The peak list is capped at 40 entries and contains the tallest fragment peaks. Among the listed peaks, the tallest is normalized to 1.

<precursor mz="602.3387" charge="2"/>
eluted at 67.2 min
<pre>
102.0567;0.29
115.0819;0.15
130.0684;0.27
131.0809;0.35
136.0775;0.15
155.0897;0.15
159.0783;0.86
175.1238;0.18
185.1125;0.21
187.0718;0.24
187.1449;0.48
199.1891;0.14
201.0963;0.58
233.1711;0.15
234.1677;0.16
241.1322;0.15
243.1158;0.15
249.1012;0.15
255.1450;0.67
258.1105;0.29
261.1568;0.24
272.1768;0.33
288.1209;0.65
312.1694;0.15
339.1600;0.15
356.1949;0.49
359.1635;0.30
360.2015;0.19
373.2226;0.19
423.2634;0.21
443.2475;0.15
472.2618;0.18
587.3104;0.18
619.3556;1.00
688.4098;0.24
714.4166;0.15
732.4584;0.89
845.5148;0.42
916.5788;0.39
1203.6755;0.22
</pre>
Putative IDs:
1. TGEAILFVTPR	99%
Modified residues: none
Molecular formula: C55H90N14O16
Calculated mass: 1202.6659 Da
Protein match: ATP-dependent RNA helicase DeaD (deaD, Q8NR96)
Residues: 438-448
Organism: Corynebacterium glutamicum
Measured neutral mass: 1202.663 Da
Residues the ladder does not order: T1-G2, F7-V8, P10-R11
Peak annotations: 102.0567 is imm E | 131.0809 is a2 | 159.0783 is b2 | 187.0718 is int(GE) | 255.1450 is y2-NH3 | 258.1105 is int(GEA) | 272.1768 is y2 | 288.1209 is b3 | 356.1949 is y3-NH3 | 359.1635 is b4 | 373.2226 is y3 | 423.2634 is y7++ | 619.3556 is y5 | 714.4166 is y6-H2O | 732.4584 is y6 | 845.5148 is y7 | 916.5788 is y8 | 1203.6755 is prec

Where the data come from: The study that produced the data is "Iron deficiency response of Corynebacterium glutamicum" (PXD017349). This sample is of Corynebacterium glutamicum ATCC 13032 origin. Sample details: strain: ATCC 13032; genotype: wild type; material: cells; medium: glucose minimal medium; time: late exponential phase; treatment: regular iron; dose: 36 µM iron. Cleavage enzyme: trypsin. Instrument | TripleTOF 6600.